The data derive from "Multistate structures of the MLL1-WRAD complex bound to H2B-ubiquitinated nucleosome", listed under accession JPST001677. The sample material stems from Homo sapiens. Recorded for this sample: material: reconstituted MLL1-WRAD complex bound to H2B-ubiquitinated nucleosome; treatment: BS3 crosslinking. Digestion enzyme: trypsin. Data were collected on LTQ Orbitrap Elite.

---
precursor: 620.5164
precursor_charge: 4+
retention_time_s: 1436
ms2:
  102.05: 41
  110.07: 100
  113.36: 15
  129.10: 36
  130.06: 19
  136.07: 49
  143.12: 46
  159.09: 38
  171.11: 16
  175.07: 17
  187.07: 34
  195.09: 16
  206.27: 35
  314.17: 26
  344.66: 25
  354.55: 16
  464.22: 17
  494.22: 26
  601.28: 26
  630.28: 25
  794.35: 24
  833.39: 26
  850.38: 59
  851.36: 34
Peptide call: SGYRHSSWSEGEEHGYSSGHSR
Confidence: probable
Modified residues: none
Elemental formula: C103H143N35O38
Precursor error: +1.3 ppm
Share of listed intensity explained: 62%
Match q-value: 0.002
Neutral mass: 2478.036 Da
Assignments: imm H at 110.07; y8 at 850.38; imm Y at 136.07; imm E at 102.05; imm W at 159.09; internal EG at 187.07; b5 at 601.28; y9++ at 494.22; b6++ at 344.66; y6 at 630.28; b4 at 464.22; internal SS at 175.07; internal HG at 195.09